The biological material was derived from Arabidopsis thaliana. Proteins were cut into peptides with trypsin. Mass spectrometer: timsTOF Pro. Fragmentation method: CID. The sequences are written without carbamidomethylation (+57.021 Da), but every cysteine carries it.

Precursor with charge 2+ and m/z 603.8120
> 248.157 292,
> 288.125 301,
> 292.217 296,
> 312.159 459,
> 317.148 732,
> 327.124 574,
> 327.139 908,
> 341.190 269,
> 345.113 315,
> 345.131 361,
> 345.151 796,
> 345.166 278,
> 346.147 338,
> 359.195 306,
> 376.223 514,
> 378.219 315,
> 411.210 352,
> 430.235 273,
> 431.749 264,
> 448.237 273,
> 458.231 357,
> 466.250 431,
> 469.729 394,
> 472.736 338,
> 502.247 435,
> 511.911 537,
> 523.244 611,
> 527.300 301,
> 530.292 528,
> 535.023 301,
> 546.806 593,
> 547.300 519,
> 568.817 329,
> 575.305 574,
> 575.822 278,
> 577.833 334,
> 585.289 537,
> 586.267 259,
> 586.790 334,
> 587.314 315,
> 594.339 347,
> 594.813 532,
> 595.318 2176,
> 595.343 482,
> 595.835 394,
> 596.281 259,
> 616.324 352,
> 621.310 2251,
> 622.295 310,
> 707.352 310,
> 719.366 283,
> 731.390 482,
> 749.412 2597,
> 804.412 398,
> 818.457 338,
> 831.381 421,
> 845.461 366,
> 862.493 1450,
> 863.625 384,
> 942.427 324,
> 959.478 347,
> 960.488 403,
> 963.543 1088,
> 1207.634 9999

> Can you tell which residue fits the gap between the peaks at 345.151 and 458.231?
Taking the difference yields 113.080, in agreement with leucine or isoleucine (L/I), residue mass 113.084.

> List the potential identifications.
GGETIKNMQTK (confidence 0.99)

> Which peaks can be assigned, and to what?
376.223 = y_3 +QTK, 621.310 = y_5 +NM, 749.412 = y_6 +K, 862.493 = y_7 +I, 431.749 = y_7^2, 963.543 = y_8 +T, 575.305 = y_10^2 +GE, 345.151 = b_4, 458.231 = b_5 +I, 959.478 = b_9, 359.195 = y_3-17, 731.390 = y_6-18, 845.461 = y_7-17, 327.139 = b_4-18, 317.148 = a_4, 430.235 = a_5, 594.813 = p-18^2, 288.125 = GET internal, 502.247 = KNMQ internal, 960.488 = b_9 isotope

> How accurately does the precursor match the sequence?
Theoretical m/z = 603.8110, thus error = +1.7 ppm.

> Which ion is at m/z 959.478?
It is b_9 at m/z 959.478: the first 9 residues (GGETIKNMQ), charge 1+.

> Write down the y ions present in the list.
y3, y5, y6, y7, y8 and y10.

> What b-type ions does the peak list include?
b4, b5 and b9.